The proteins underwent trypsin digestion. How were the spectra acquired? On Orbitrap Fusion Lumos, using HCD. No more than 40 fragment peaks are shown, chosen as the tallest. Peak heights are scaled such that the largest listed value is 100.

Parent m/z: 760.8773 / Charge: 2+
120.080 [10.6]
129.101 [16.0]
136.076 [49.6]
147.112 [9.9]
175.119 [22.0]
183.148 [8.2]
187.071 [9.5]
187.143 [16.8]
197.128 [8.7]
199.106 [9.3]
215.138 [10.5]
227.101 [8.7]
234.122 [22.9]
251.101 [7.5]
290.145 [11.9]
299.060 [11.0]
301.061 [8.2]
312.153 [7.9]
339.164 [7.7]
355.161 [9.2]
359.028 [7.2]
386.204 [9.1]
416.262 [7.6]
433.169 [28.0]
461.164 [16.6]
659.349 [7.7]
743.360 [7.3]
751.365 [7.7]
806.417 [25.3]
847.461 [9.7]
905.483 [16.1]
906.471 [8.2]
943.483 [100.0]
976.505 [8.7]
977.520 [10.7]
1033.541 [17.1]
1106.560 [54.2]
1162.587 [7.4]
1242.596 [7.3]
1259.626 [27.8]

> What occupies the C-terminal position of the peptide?
R, that is, arginine.

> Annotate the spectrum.
ion	m/z
y1 +R	175.119
y3 +LQ	416.262
y5 +QD	659.349
y6 +F	806.417
y7 +V	905.483
y8 +Q	1033.541
y9 +E	1162.587
y10 +P	1259.626
a2	234.122
internal PEQ	355.161
imm F	120.080

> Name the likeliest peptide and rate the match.
* NFPEQVFQDLQR (confidence 99%)

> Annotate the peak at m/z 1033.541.
It is y8 at m/z 1033.541: the last 8 residues (QVFQDLQR), charge 1+.

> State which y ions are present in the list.
y1, y3, y5, y6, y7, y8, y9 and y10.